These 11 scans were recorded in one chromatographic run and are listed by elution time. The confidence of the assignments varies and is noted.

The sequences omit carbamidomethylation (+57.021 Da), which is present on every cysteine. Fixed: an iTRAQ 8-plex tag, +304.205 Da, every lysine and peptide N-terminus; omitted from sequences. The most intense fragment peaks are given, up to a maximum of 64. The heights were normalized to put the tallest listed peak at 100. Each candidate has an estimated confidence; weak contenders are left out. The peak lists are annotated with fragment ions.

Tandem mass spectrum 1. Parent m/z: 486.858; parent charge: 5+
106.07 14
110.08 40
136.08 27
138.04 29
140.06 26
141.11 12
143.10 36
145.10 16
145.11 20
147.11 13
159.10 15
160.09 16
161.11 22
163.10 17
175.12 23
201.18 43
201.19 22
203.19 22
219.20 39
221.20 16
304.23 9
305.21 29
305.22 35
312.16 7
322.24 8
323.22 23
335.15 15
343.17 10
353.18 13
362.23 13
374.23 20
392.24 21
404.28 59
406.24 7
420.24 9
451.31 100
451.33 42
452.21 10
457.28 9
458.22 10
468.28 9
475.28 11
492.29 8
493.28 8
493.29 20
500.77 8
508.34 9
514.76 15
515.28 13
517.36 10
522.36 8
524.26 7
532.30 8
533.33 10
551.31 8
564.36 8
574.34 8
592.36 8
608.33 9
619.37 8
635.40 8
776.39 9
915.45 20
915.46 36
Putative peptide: unknown

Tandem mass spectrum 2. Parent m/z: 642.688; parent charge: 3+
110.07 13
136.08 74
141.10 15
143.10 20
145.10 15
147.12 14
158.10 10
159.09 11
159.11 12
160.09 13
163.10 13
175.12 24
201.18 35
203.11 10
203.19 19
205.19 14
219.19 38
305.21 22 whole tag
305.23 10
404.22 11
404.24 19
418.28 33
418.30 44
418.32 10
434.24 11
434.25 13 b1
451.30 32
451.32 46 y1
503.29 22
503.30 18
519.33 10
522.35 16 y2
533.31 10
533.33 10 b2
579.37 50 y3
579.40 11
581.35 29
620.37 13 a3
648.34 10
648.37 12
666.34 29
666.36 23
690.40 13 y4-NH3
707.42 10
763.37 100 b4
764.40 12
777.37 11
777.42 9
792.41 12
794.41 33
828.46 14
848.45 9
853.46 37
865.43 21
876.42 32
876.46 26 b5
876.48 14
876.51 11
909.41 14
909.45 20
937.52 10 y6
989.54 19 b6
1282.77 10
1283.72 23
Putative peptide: EVDDILTEQGAK - 98%

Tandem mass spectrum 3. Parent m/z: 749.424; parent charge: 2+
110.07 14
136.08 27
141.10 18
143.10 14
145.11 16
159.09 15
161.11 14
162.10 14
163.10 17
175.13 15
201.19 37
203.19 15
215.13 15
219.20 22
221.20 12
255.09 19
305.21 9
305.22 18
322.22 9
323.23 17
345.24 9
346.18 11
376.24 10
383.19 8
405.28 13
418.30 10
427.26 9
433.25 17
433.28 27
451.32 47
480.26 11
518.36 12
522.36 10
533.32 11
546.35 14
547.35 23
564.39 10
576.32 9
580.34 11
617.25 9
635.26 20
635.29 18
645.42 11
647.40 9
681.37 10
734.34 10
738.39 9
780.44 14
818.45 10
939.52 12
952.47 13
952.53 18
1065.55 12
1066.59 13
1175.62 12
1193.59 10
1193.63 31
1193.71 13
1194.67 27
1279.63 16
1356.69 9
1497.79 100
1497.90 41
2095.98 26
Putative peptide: no reliable match

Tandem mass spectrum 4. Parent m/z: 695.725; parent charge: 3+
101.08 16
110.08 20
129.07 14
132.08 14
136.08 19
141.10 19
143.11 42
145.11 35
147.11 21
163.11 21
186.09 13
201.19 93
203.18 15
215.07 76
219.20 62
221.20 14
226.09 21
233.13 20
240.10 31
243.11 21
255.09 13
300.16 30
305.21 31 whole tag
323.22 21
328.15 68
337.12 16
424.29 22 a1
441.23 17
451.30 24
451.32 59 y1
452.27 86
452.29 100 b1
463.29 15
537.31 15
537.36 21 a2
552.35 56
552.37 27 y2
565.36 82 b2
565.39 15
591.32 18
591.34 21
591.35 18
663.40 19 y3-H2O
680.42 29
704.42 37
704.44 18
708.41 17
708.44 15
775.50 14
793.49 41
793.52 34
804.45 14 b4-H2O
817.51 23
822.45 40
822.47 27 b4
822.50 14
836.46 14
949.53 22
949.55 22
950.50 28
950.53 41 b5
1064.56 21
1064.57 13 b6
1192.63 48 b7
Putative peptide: FLEQQNQVLETK - 95%

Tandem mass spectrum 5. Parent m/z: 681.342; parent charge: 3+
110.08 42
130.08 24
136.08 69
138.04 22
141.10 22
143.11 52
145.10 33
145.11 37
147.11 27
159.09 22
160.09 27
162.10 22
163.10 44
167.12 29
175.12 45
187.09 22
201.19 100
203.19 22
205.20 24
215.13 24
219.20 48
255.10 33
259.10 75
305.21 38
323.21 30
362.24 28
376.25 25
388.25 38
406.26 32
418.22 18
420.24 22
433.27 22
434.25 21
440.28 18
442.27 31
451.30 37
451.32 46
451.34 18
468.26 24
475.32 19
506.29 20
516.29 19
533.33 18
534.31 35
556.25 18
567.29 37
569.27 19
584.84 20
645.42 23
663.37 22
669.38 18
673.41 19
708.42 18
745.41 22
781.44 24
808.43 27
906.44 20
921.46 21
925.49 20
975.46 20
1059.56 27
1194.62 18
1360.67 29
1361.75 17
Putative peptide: unidentified

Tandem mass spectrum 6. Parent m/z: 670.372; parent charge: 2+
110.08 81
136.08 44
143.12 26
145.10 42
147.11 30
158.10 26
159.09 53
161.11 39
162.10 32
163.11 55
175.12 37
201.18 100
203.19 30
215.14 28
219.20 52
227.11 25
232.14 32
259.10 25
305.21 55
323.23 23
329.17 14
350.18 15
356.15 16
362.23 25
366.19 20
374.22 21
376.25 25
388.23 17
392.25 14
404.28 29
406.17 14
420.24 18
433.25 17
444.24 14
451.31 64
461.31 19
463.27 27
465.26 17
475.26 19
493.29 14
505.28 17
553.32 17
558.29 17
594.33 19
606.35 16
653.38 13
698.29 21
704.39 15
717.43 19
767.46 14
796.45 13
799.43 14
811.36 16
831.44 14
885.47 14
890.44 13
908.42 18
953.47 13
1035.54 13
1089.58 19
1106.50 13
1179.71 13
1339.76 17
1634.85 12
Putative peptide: not identified

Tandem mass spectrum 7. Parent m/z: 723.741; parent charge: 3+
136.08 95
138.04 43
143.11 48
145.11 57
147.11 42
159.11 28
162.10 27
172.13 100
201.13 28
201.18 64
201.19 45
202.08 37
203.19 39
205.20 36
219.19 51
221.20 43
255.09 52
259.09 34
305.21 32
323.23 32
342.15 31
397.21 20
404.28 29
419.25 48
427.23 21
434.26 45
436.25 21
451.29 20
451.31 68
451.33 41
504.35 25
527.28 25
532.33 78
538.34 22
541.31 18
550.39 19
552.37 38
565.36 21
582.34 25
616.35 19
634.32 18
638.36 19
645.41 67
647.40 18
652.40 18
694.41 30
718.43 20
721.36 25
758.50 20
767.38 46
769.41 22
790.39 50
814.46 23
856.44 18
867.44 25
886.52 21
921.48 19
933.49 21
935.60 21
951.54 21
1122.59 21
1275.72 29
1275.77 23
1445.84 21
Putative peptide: none found

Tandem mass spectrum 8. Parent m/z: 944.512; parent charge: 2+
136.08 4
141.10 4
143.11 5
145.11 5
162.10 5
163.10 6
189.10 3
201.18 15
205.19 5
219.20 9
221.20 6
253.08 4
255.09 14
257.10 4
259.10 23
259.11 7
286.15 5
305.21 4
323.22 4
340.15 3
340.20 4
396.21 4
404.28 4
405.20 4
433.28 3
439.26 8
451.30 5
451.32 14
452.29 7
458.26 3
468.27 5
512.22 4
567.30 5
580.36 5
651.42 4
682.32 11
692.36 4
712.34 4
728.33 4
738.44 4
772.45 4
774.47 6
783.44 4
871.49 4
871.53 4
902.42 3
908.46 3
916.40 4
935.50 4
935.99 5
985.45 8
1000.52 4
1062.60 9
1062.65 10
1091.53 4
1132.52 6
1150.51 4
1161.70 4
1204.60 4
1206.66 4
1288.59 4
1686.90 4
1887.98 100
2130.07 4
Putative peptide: none found

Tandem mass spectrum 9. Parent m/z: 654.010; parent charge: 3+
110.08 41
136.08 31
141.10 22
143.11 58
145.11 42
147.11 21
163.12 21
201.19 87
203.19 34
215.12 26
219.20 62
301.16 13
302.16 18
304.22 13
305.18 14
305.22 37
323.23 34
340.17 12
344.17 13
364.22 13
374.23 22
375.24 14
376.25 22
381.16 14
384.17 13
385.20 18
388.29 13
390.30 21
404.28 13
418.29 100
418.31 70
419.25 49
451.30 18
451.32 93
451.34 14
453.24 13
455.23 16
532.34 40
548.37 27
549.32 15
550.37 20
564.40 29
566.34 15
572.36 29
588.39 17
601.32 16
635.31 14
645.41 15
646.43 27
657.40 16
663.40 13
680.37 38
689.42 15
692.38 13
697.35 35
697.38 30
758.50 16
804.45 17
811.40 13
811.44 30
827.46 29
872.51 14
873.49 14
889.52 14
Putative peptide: no confident match

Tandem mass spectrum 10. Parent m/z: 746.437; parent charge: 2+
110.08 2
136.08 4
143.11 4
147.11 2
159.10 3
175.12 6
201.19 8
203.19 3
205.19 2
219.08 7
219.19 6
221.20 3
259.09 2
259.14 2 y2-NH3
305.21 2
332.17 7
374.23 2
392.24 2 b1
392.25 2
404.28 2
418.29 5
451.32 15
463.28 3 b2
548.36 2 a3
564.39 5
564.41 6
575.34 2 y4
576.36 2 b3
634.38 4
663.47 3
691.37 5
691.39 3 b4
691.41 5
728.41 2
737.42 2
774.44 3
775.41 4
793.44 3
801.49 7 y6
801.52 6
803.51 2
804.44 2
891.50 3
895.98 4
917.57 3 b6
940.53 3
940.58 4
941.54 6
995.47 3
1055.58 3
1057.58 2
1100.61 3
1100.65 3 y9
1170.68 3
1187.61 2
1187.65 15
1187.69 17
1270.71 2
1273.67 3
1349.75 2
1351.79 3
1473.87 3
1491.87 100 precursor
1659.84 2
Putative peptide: SALDLLLWTR - 60%

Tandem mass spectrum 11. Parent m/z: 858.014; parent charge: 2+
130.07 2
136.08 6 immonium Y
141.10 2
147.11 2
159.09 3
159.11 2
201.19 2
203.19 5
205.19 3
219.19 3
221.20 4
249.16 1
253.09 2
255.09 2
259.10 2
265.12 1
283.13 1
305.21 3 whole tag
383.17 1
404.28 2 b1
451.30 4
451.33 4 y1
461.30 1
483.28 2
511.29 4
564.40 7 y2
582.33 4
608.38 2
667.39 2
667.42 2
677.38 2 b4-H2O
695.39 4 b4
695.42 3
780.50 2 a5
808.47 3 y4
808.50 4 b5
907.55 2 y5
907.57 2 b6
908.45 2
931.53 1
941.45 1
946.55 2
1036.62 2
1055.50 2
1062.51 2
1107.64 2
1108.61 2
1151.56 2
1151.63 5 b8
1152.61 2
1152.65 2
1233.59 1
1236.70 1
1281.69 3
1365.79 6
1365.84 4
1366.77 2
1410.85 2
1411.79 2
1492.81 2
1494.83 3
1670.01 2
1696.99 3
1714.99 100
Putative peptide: VAYGLVDELK - 70%

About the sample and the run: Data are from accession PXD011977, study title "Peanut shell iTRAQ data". The sample was obtained from Arachis hypogaea. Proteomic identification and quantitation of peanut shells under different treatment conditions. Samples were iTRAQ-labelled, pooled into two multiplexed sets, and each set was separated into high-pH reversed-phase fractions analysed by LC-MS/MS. Experimental condition: run type: fraction series; material: shell; extract: high-pH reversed-phase peptide fraction; itraq channels: mixed treatment conditions. Proteins were cut into peptides with trypsin. Analysis was carried out on TripleTOF 5600.